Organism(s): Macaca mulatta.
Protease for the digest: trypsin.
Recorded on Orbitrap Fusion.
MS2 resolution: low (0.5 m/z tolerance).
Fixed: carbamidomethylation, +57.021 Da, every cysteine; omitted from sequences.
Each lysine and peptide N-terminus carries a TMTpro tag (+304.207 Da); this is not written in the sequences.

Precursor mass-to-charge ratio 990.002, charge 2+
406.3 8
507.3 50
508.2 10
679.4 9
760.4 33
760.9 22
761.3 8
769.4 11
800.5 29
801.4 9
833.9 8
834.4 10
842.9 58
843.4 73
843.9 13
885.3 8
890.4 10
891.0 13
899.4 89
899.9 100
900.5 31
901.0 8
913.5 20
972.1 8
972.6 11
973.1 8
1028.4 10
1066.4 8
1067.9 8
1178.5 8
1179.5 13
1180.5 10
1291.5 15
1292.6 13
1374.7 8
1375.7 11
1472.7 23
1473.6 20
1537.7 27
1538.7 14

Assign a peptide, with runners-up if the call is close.
TTPPVLDSDGSYFLY
Reliability: high, 99%

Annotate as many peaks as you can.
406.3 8 b1+
507.3 50 b2+
508.2 10 b2+ iso1
679.4 9 unknown
760.4 33 unknown
760.9 22 unknown
761.3 8 unknown
769.4 11 unknown
800.5 29 b5+
801.4 9 b5+ iso1
833.9 8 unknown
834.4 10 unknown
842.9 58 unknown
843.4 73 unknown
843.9 13 unknown
885.3 8 unknown
890.4 10 unknown
891.0 13 unknown
899.4 89 unknown
899.9 100 unknown
900.5 31 unknown
901.0 8 unknown
913.5 20 b6+
972.1 8 unknown
972.6 11 unknown
973.1 8 unknown
1028.4 10 unknown
1066.4 8 y9+
1067.9 8 unknown
1178.5 8 unknown
1179.5 13 y10+
1180.5 10 y10+ iso1
1291.5 15 unknown
1292.6 13 unknown
1374.7 8 b11+
1375.7 11 y12+
1472.7 23 y13+
1473.6 20 y13+ iso1
1537.7 27 b12+
1538.7 14 b12+ iso1

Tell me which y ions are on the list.
y9, y10, y12 and y13.

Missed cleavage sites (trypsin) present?
No site was missed.

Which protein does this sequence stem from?
Ig-like domain-containing protein (F7HL06), residues 310 to 324; the same sequence is also encoded elsewhere (other genes: 6).